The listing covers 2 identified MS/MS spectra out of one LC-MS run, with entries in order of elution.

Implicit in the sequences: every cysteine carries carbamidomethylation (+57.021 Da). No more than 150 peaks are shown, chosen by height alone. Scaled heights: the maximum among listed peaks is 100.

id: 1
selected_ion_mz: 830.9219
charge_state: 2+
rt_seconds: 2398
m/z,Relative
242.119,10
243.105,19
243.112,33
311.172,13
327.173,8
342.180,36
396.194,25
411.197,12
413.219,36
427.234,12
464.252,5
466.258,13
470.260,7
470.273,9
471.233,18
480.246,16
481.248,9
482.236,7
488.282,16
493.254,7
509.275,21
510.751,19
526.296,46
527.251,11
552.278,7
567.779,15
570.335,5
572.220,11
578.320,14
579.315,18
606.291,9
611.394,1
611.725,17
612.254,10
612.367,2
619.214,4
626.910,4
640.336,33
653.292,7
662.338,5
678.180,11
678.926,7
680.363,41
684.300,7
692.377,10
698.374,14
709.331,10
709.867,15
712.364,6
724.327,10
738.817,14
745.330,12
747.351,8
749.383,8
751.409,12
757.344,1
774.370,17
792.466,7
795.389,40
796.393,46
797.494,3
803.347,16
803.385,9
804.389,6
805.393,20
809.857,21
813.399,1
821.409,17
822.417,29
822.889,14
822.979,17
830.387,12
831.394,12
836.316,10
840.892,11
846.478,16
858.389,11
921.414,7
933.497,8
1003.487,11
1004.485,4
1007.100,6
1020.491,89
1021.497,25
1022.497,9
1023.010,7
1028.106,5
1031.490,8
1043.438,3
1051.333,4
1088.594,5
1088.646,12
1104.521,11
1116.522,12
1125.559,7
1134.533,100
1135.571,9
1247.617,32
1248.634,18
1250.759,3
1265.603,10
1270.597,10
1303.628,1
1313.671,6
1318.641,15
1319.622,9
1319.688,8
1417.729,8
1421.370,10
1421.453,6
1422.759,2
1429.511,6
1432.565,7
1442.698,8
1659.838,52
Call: NQVALNPQN(deam)TVFDAK as its M+1 isotope
How sure: 90%
Neutral mass: 1659.829 Da (M+1 peak)
What each peak is: b2 (243.112) | b3 (342.180) | b4-NH3 (396.194) | b4 (413.219) | y4 (480.246) | y4+i (481.248) | b5-NH3 (509.275) | y9(2+) (510.751) | b5 (526.296) | y10(2+) (567.779) | y5 (579.315) | b6 (640.336) | y6-H2O (662.338) | y6 (680.363) | y7 (795.389) | y7+i (796.393) | precursor-H2O(2+) (821.409) | y9-NH3 (1003.487) | y9-NH3+i (1004.485) | y9 (1020.491) | y9+i (1021.497) | y9+2i (1022.497) | y10-H2O (1116.522) | y10 (1134.533) | y11 (1247.617) | y12 (1318.641) | y13 (1417.729) | b13 (1442.698) | precursor (1659.838)

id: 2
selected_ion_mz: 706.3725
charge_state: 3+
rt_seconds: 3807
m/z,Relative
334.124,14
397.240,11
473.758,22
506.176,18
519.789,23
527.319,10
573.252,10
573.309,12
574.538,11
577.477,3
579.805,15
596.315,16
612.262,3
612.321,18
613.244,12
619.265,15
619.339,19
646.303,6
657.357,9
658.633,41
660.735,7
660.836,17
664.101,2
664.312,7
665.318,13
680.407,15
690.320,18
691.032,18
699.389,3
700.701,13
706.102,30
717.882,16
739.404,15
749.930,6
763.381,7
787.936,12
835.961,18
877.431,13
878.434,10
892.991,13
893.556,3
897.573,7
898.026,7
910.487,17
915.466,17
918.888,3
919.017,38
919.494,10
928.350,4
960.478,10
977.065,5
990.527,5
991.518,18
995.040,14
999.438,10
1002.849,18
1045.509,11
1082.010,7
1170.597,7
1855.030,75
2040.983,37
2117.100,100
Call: MMAN(deam)GILKVPAINVN(deam)DSVTK
How sure: 85%
Precursor error: +2.3 ppm; Neutral mass: 2116.096 Da
What each peak is: b3 (334.124) | b5 (506.176) | b10-H2O(2+) (519.789) | y11(2+) (579.805) | b12-NH3(2+) (612.321) | b6 (619.265) | y6-H2O (646.303) | y6 (664.312) | precursor-NH3(3+) (700.701) | y14(2+) (749.930) | y7 (763.381) | y8 (877.431) | y8+i (878.434) | y18-H2O(2+) (919.017) | y18-NH3(2+) (919.494) | y9 (990.527) | y18 (1855.030) | precursor (2117.100)

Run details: Enzymatic digestion was performed using trypsin. The experiment used Q Exactive as its mass spectrometer.